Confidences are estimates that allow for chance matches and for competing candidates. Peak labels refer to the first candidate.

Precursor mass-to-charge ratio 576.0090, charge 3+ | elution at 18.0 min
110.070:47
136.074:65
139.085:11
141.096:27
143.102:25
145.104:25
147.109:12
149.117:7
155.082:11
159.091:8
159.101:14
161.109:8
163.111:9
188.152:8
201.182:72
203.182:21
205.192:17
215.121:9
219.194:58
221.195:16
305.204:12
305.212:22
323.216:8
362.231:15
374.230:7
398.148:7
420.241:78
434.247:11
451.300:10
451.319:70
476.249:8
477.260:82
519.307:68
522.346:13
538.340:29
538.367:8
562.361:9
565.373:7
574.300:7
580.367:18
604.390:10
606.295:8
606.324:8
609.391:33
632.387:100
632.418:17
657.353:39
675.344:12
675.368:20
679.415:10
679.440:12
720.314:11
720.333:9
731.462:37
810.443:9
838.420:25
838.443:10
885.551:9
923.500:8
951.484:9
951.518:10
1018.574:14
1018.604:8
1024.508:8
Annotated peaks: 305.212 is tag ion, 420.241 is b1, 451.319 is y1, 519.307 is b2, 604.390 is a3, 609.391 is y3, 632.387 is b3, 731.462 is b4, 1018.574 is b7
Matches:
#1 [iTRAQ8plex]-DVLVATDVASK[iTRAQ8plex] (99%)
Mods: an iTRAQ 8-plex tag on the N-terminus and an iTRAQ 8-plex tag on K11; Calculated monoisotopic mass: 1725.0134 Da; Intensity explained: 31%; Order not fixed by the main ion series: A5-D7, A9-S10

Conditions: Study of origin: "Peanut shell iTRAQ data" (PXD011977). Sample from Arachis hypogaea. Conditions of this sample: run type: fraction series; material: shell; extract: high-pH reversed-phase peptide fraction; itraq channels: mixed treatment conditions. Protease: trypsin. Instrument for these spectra: TripleTOF 5600.